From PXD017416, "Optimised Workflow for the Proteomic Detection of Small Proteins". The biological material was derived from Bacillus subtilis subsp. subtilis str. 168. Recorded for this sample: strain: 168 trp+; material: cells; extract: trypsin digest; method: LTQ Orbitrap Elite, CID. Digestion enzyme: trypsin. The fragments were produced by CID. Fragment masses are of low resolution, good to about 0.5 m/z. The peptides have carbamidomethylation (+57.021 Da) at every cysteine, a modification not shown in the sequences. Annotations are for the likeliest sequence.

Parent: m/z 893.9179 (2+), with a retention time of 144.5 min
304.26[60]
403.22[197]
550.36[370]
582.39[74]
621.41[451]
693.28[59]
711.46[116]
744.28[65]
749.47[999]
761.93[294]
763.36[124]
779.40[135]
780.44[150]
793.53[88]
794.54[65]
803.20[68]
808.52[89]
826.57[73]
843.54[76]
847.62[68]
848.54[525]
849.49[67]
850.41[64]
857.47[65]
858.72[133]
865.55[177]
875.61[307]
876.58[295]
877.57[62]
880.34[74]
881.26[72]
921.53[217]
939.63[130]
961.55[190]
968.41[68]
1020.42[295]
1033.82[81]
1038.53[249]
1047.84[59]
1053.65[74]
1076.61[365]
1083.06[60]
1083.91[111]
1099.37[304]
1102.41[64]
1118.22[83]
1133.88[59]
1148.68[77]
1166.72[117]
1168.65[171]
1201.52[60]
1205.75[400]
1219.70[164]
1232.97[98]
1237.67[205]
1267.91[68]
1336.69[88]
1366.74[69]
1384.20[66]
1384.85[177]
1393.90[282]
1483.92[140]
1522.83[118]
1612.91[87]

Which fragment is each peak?
y2 at 304.26 | y3 at 403.22 | y4 at 550.36 | y5 at 621.41 | y6 at 749.47 | y7 at 848.54 | y8 at 961.55 | y9 at 1076.61 | y10 at 1205.75 | y11 at 1336.69 | y12 at 1393.90 | y13 at 1522.83 | y13^2+ at 761.93 | y14^2+ at 843.54 | b5 at 582.39 | b6 at 711.46 | b7 at 826.57 | b8 at 939.63 | b9 at 1038.53 | b10 at 1166.72 | b11 at 1237.67 | b12 at 1384.85 | b13 at 1483.92 | b14 at 1612.91 | b6-H2O at 693.28 | b7-H2O at 808.52 | b8-H2O at 921.53 | b9-H2O at 1020.42 | b10-H2O at 1148.68 | b11-H2O at 1219.70 | b12-H2O at 1366.74 | y7 M+1 at 849.49

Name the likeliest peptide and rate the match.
{"TYEGMEDLVQAFVER": "99%"}

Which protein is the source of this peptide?
Phosphate acetyltransferase (pta, P39646), residues 74 to 88.

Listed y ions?
y2, y3, y4, y5, y6, y7, y8, y9, y10, y11, y12, y13 and y14.

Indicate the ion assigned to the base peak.
The peak at m/z 749.47 is the ion y6, which here means the last 6 residues (QAFVER), charge 1+.

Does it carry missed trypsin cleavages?
No.